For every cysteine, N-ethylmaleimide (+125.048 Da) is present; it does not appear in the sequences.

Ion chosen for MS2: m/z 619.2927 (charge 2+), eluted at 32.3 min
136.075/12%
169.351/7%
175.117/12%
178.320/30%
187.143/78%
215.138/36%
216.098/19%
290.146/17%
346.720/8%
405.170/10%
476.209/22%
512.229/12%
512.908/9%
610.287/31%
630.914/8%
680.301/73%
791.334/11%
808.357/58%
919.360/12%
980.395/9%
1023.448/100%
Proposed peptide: TLSQQGFADDR
Confidence in the match: 99%
Molecular formula: C51H80N16O20
Bond coverage: 7 of 10
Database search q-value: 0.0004
Precursor neutral mass: 1236.571 Da
Ion assignments: 1023.45 (y9), 187.14 (a2), 680.30 (y6), 808.36 (y7), 215.14 (b2), 610.29 (precursor-H2O²⁺), 476.21 (y4), 216.10 (internal-SQ), 290.15 (y2), 175.12 (y1), 512.23 (y9²⁺), 791.33 (y7-NH3), 405.17 (y3)

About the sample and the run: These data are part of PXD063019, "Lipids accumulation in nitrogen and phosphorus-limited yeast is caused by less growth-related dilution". Organisms in this study: Yarrowia lipolytica and Rhodotorula toruloides. Sample conditions: strain: IFO0880; material: cells; method: label-free data-dependent acquisition, Orbitrap Fusion Lumos. Digestion of the proteins employed trypsin. Spectra were acquired by HCD fragmentation.